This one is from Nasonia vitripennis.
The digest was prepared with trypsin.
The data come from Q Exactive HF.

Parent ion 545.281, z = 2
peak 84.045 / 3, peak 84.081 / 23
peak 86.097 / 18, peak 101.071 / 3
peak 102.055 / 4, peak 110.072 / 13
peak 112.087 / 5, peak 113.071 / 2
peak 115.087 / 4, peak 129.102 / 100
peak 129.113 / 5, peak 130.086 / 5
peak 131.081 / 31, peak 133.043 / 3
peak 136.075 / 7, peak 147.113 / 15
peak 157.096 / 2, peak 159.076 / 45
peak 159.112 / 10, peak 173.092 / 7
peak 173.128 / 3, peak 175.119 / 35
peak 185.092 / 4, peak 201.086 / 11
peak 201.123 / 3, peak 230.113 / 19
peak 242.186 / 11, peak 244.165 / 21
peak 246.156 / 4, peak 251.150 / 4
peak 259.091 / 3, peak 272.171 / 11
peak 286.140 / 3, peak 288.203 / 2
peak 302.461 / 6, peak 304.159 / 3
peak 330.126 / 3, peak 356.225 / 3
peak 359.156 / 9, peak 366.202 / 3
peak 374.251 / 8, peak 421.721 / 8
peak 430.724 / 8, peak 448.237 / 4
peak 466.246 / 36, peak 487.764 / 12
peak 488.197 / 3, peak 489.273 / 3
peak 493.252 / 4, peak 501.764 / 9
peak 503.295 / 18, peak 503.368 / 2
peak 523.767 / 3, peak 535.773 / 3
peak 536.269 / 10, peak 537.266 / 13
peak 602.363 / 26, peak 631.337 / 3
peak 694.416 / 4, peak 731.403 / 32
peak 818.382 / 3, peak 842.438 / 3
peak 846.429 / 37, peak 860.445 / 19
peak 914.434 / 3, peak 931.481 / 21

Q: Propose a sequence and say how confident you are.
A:
1. SAAEEVEKAR (secure, 99%)

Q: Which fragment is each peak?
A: E-H2O immonium at 84.045; K-NH3 immonium at 84.081; E immonium at 102.055; R-NH3 immonium at 112.087; R immonium at 129.113; a(2) at 131.081; b(2) at 159.076; AE-CO internal at 173.092; y(1) at 175.119; AE internal at 201.086; b(3) at 230.113; y(2) at 246.156; EE internal at 259.091; b(4) at 359.156; y(6)^2 at 366.202; y(3) at 374.251; y(7)-H2O^2 at 421.721; y(7)^2 at 430.724; y(8)^2 at 466.246; b(5) at 488.197; y(9)-NH3^2 at 493.252; y(9)^2 at 501.764; y(4) at 503.295; precursor-H2O^2 at 536.269; y(5) at 602.363; y(6) at 731.403; y(7)-H2O at 842.438; y(7) at 860.445; y(8) at 931.481

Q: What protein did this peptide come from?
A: dihydropyrimidinase (A0A7M7G4Q6), residues 262 to 271.

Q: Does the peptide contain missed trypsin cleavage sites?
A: 1; cleavage was missed after K8.

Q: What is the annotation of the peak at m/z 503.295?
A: m/z 503.295 is identified as y(4), representing the last 4 residues (EKAR), charge 1+.

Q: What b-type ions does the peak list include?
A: b2, b3, b4 and b5.